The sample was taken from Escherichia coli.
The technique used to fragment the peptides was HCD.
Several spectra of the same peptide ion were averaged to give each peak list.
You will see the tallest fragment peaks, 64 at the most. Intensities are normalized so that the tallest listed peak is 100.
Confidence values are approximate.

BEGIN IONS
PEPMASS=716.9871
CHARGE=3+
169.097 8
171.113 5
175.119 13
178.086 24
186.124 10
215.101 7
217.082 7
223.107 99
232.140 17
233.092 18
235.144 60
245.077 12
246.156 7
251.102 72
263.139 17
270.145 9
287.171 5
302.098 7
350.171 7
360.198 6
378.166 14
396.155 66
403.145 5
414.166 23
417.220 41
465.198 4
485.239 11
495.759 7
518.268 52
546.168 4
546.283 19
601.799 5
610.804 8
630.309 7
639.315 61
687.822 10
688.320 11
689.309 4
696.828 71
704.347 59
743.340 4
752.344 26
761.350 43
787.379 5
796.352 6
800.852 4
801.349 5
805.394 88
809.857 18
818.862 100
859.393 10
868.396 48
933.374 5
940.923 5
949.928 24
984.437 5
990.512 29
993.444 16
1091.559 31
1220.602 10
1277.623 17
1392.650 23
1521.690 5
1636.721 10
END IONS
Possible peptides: {"YSYVDENGETK(+58.01)TWTGQGR": "high"}
Mods: carboxymethylation on K11
Formula: C92H133N25O35
Explained intensity: 78%
Backbone bonds with an ion: 13 of 17
Protein match: DNA-binding protein H-NS (hns, P0ACF8)
Residues: 97-114
Protein's organism: Escherichia coli
Stretches of unproven order: N7-K11
Fragment assignments:
175.119 → y_1
232.140 → y_2
360.198 → y_3
417.220 → y_4
518.268 → y_5
704.347 → y_6
805.394 → y_7
1392.650 → y_12
696.828 → y_12^2
1521.690 → y_13
761.350 → y_13^2
1636.721 → y_14
818.862 → y_14^2
868.396 → y_15^2
949.928 → y_16^2
993.444 → y_17^2
251.102 → b_2
414.166 → b_3
787.379 → y_7-H2O
687.822 → y_12-H2O^2
688.320 → y_12-NH3^2
752.344 → y_13-H2O^2
809.857 → y_14-H2O^2
859.393 → y_15-H2O^2
940.923 → y_16-H2O^2
984.437 → y_17-H2O^2
233.092 → b_2-H2O
396.155 → b_3-H2O
223.107 → a_2
215.101 → int. VD
217.082 → int. DE-CO
235.144 → int. YV-CO
245.077 → int. DE
263.139 → int. YV
350.171 → int. SYV
378.166 → int. YVD
465.198 → int. SYVD